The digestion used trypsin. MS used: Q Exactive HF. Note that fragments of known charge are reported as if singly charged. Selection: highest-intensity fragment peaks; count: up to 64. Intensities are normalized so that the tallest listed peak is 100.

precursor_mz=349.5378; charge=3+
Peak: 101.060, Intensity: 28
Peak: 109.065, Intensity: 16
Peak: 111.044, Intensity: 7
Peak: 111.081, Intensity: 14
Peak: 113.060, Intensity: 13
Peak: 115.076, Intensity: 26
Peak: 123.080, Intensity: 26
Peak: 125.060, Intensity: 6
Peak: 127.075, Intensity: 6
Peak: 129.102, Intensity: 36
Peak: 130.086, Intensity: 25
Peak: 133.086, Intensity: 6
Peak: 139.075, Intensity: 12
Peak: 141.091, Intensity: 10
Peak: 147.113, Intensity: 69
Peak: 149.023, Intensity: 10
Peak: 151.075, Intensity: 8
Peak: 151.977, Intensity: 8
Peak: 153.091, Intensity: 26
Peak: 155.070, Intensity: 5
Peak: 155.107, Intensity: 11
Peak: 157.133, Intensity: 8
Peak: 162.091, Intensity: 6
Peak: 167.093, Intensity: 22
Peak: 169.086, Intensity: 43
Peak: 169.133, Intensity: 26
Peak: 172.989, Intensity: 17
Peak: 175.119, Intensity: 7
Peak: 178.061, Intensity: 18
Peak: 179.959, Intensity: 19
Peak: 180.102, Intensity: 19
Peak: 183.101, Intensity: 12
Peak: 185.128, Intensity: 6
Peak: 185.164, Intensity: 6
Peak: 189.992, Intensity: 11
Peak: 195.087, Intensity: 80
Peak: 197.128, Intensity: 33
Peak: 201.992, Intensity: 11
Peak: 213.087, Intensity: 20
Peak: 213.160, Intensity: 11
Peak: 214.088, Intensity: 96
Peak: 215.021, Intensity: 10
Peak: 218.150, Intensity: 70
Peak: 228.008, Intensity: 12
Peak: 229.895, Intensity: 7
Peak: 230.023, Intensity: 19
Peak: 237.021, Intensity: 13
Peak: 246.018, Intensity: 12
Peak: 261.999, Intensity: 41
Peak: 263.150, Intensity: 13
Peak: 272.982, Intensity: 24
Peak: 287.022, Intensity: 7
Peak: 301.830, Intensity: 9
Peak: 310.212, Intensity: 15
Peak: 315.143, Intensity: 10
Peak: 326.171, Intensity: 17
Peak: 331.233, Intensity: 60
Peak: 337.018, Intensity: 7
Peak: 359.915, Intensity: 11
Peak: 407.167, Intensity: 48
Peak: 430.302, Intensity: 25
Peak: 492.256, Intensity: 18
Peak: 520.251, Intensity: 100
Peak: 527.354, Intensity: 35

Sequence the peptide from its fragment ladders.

The precursor sits at m/z 349.5378 with charge 3+, so the neutral mass is 1045.592 Da.

With water plus a proton (19.018) as the starting point, the y ladder from the C-terminus reads:
y1 147.113: +128.095 = K
y2 218.150: +71.037 = A
y3 331.233: +113.083 = L/I
y4 430.302: +99.069 = V
y5 527.354: +97.052 = P
Remaining mass between the last y ion and MH+: 519.24 = a gap (residues unknown)

The b ions, taken from the N-terminus, build up from a proton (1.007):
b2 195.087: +194.080 = tentatively G + H, order unknown
b4 407.167: +212.080 = tentatively D + P, order unknown
b5 520.251: +113.084 = L/I

Reading, N- to C-terminus: (194.080 Da)(212.080 Da)LPVLAK (unresolved stretches are given as masses). Read L as L or I.

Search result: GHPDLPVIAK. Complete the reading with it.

GH weighs 194.080, for the gap of 194.080.
PD weighs 212.080, for the gap of 212.080.
The whole peptide comes to 1045.592 Da, against 1045.592 measured.

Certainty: secure, 99%
Explained peaks:
147.113 → y1
218.150 → y2
331.233 → y3
430.302 → y4
527.354 → y5
195.087 → b2
407.167 → b4
520.251 → b5
129.102 → y1-H2O
130.086 → y1-NH3
167.093 → a2
492.256 → a5
310.212 → internal LPV
326.171 → internal PDL